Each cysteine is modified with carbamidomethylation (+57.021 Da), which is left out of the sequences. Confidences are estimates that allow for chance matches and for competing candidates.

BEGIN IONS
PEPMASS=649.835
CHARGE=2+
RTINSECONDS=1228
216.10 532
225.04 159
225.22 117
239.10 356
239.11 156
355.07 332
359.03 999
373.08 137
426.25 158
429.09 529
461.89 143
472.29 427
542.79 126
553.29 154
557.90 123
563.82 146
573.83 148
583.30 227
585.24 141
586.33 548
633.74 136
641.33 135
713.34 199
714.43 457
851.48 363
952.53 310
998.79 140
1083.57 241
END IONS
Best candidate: SQMTHKNPSLR, almost certain, 99%
Modifications: none | Molecular formula: C53H91N19O17S | Bond coverage: 6 of 10
Annotation: 586.33: y5, 216.10: b2, 714.43: y6, 472.29: y4, 851.48: y7, 952.53: y8, 1083.57: y9, 713.34: b6, 426.25: y7(2+), 239.11: internal TH, 585.24: b5, 641.33: precursor-NH3(2+)

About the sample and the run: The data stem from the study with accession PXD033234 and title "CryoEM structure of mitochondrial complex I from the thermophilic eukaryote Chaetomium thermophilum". Species of origin: Thermochaetoides thermophila. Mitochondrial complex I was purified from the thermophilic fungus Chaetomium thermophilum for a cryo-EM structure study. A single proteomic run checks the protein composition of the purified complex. Conditions of this sample: material: purified mitochondrial complex I. Enzyme used for proteolysis: trypsin. The measurements used Orbitrap Fusion Lumos as the mass spectrometer and HCD for fragmentation.